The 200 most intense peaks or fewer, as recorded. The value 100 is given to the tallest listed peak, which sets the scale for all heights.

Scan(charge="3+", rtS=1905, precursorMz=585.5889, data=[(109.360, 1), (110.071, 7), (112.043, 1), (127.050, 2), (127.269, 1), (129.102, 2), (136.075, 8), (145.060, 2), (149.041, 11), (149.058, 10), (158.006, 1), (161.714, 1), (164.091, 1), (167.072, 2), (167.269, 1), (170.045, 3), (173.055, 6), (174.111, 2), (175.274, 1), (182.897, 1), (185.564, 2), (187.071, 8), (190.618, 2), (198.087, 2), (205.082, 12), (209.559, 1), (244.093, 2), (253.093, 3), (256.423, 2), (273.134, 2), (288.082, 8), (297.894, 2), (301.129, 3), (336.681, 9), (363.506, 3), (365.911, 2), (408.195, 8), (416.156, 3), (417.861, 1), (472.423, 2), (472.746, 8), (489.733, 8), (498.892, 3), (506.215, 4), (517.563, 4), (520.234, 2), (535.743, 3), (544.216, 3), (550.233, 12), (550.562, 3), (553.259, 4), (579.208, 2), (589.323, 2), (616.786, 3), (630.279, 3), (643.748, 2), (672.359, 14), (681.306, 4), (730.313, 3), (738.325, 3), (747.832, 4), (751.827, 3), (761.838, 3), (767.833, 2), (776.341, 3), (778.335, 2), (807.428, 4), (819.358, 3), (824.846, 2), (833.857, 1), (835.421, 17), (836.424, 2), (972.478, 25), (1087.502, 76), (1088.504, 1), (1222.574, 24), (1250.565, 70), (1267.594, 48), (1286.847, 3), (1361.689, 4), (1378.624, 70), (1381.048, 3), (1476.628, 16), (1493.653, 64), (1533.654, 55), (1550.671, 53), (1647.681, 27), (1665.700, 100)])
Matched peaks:
* 1665.700 = b13
* 1087.502 = b8
* 1378.624 = b10
* 1250.565 = b9
* 1493.653 = b11
* 1533.654 = b12-NH3
* 1550.671 = b12
* 1647.681 = b13-H2O
* 972.478 = b7
* 1222.574 = a9
* 835.421 = b6
* 1476.628 = b11-NH3
* 672.359 = b5
* 205.082 = y2
* 336.681 = b5++
* 136.075 = immonium Y
* 288.082 = DGD internal
* 187.071 = y2-H2O
* 110.071 = immonium H
* 173.055 = DG internal
* 807.428 = a6
* 681.306 = b10-NH3++
* 253.093 = HD internal
* 416.156 = YHD internal
* 544.216 = HDYQ internal
* 738.325 = b11-H2O++
* 616.786 = b9-H2O++
* 535.743 = b8-NH3++
* 301.129 = YH internal
* 836.424 = b6 M+1
* 824.846 = b13-NH3++
* 273.134 = YH-CO internal
* 244.093 = y3-H2O
* 145.060 = DG-CO internal
* 1088.504 = b8 M+1
Interpretation: KRSYHYHDYQDGDA [0.99]
PTMs: none | Elemental formula: C76H103N23O26 | Error: +0.2 ppm | Cleavages seen: 9 of 13 | Protein's organism: Homo sapiens | Observed mass: 1753.745 Da

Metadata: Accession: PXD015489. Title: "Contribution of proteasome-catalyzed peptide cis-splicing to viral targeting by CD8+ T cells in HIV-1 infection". Sample organism: Homo sapiens. Recorded for this sample: strain: CD4.221 HLA-C*03:03 transfectant; material: B cell line cells; treatment: HIV-1 NL4-3 infection; extract: HLA class I-bound peptides (W6/32 immunoprecipitation). Proteolytic digestion was not part of the sample preparation. Tandem mass spectra were obtained on Orbitrap Fusion Lumos.